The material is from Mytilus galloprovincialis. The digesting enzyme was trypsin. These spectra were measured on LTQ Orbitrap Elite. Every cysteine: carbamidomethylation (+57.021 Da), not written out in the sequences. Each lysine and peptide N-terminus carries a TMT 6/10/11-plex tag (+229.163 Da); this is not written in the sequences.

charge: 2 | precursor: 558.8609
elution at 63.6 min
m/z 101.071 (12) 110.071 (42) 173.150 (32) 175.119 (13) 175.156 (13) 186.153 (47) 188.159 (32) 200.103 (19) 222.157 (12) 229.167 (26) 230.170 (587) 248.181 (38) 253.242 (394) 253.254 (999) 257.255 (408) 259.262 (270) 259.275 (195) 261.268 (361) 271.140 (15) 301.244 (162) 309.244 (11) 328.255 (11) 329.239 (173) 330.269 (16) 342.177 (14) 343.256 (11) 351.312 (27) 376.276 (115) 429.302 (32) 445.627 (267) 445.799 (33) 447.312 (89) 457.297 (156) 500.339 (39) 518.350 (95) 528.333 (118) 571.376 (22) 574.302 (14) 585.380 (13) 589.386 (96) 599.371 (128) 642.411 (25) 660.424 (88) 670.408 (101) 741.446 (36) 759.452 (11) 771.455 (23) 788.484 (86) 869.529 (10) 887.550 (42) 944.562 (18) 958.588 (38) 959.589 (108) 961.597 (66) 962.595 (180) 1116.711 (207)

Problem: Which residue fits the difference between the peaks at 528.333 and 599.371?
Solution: The separation is 71.038, consistent with alanine (A) at residue mass 71.037.

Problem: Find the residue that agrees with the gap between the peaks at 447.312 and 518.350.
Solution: The two peaks differ by 71.038; this matches alanine (A), residue mass 71.037.

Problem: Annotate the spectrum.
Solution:
y1 376.276
y2 447.312
y3 518.350
y4 589.386
y5 660.424
y6 788.484
b1 329.239
b2 457.297
b3 528.333
b4 599.371
b5 670.408
b6 741.446
y4-H2O 571.376
y6-NH3 771.455
a1 301.244
a2 429.302
a3 500.339
a5 642.411
prec 1116.711
int. QAA 271.140
int. QAAA 342.177
imm(Q) 101.071
tag ion 230.170

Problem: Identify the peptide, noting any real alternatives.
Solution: VQAAAAK - 99%

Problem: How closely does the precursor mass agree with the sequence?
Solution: Error in ppm: +0.4 (calculated m/z 558.8607).

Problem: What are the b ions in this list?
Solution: b1, b2, b3, b4, b5 and b6.

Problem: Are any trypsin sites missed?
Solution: Zero missed sites.